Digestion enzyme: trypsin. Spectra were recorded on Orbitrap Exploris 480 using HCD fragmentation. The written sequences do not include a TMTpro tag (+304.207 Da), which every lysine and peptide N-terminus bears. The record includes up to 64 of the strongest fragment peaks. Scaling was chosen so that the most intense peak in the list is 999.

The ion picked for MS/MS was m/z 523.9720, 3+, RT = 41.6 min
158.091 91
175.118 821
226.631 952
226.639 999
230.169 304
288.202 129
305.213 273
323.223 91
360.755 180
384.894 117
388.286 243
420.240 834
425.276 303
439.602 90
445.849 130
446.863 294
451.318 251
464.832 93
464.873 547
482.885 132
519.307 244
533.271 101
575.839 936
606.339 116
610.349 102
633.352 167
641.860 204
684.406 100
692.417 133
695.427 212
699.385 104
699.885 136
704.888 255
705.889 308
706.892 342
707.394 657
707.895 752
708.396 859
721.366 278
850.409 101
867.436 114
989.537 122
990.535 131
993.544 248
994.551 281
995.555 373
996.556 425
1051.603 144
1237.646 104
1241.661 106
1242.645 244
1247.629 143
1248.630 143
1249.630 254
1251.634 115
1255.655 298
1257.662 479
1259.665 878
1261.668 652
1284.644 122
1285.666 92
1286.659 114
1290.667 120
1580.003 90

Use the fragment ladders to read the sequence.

The 3+ precursor ion, m/z 523.9720, has neutral mass 1568.894 Da.

y-ion ladder, read starting at the C-terminus, from H2O plus a proton (19.018):
y1 175.118: +156.100 = R
y2 288.202: +113.084 = L/I
y? 1051.603: +763.401 = a gap, left open
How far from the last y ion to MH+? 518.30 = a gap consistent with D + V, after taking off the terminal +304.21

b ladder (N-terminus first), start = proton (1.007):
b1 420.240: +419.233 = D with the terminal +304.21
b2 519.307: +99.067 = V
b3 606.339: +87.032 = S
b4 721.366: +115.027 = D
b5 850.409: +129.043 = E
From the final b ion to the full peptide (MH+, water subtracted): 701.48 = a gap, left open

Joining the ladders at b 850.409 and y 288.202: 432.30 = K(+304.21)

For the matched peptide, DVSDEKLR, the calculated mass is 1568.902 Da. The ladders do not distinguish L from I.

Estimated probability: 0.99
Fragment matches: y1 (175.118); y2 (288.202); y3^2+ (360.755); y4^2+ (425.276); y6 (1051.603); y7^2+ (575.839); b1 (420.240); b2 (519.307); b3 (606.339); b4 (721.366); b5 (850.409); b6^2+ (641.860); y1-17 (158.091); whole tag (305.213)